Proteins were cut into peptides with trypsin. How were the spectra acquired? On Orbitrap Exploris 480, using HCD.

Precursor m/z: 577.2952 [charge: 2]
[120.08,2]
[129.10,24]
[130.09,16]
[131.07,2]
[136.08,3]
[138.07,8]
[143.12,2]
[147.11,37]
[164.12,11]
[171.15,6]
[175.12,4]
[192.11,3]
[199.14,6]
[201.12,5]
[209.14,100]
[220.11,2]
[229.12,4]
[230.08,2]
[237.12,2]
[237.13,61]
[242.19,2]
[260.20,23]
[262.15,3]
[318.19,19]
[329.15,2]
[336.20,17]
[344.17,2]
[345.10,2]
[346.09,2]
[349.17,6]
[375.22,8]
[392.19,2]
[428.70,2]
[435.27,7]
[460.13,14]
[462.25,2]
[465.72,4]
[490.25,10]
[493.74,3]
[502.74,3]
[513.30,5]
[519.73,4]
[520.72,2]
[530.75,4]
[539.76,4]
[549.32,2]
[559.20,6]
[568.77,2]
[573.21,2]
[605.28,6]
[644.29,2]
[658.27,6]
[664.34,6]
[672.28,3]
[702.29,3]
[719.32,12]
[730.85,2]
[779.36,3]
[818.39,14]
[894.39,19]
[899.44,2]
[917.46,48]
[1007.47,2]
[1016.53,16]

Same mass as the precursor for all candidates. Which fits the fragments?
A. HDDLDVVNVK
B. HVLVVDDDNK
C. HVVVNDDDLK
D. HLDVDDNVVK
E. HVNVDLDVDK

C, which is HVVVNDDDLK. Matched fragment ions of the b and y series: 3 for A, 5 for B, 17 for C, 3 for D and 5 for E.

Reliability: secure
What each peak is:
- a2+, 209.14
- b2+, 237.13
- y8+, 917.46
- y1+, 147.11
- y1-H2O+, 129.10
- y2+, 260.20
- b8+, 894.39
- b3-H2O+, 318.19
- b3+, 336.20
- y9+, 1016.53
- y1-NH3+, 130.09
- y7+, 818.39
- NDDD internal, 460.13
- y6+, 719.32
- y4+, 490.25
- y3+, 375.22
- b4+, 435.27
- b6+, 664.34
- y5+, 605.28
- VV-CO internal, 171.15
- VV internal, 199.14
- DL-CO internal, 201.12
- DL internal, 229.12
- b7+, 779.36
- y6-NH3+, 702.29
- y8-H2O+, 899.44
- NDD internal, 345.10
- y2-H2O+, 242.19
- b9+, 1007.47
- b5+, 549.32
- VND internal, 329.15
- DDD internal, 346.09
- ND internal, 230.08